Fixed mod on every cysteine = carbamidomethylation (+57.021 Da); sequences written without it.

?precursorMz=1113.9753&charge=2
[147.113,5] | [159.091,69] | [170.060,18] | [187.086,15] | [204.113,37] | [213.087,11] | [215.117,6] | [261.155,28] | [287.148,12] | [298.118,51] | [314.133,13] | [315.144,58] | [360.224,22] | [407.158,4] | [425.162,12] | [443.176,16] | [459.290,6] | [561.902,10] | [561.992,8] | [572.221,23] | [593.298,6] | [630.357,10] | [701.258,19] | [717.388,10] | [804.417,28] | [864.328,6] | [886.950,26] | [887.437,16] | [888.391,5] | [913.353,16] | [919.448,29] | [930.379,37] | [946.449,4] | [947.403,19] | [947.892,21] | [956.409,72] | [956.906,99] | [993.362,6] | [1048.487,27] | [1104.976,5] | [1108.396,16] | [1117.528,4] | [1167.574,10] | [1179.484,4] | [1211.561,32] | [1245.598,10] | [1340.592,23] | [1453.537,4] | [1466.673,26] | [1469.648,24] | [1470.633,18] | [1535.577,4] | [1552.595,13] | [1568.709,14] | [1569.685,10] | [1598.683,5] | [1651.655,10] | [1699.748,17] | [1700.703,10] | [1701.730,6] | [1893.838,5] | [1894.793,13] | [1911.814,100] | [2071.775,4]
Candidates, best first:
- WQPDTEEEYEDSSGNVVNK via the M+1 peak	strong, 90%
Modifications: none; Protein: Splicing factor 3A subunit 3 (SF3A3, Q12874); Protein's organism: Homo sapiens; Residues the ladder does not order: W1-Q2, P3-D4, G14-N15
Ion assignments: 147.113: y1, 261.155: y2, 360.224: y3, 459.290: y4, 630.357: y6, 717.388: y7, 804.417: y8, 919.448: y9, 1048.487: y10, 1211.561: y11, 1340.592: y12, 1469.648: y13, 1598.683: y14, 1699.748: y15, 1911.814: y17, 956.409: y17²⁺, 315.144: b2, 1894.793: y17-NH3, 947.403: y17-H2O²⁺, 947.892: y17-NH3²⁺, 298.118: b2-NH3, 287.148: a2, 1104.976: parent-NH3²⁺, 213.087: int(PD), 314.133: int(PDT), 443.176: int(PDTE), 572.221: int(PDTEE), 701.258: int(PDTEEE), 159.091: immonium W, 956.906: y17²⁺ M+1

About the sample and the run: The sample was obtained from Homo sapiens. Recorded for this sample: strain: NB4; material: cells; medium: RPMI-1640; method: label-free nanoLC-MS/MS, Q Exactive, Top10 HCD. The enzyme used for digestion was trypsin. Which fragmentation method? HCD.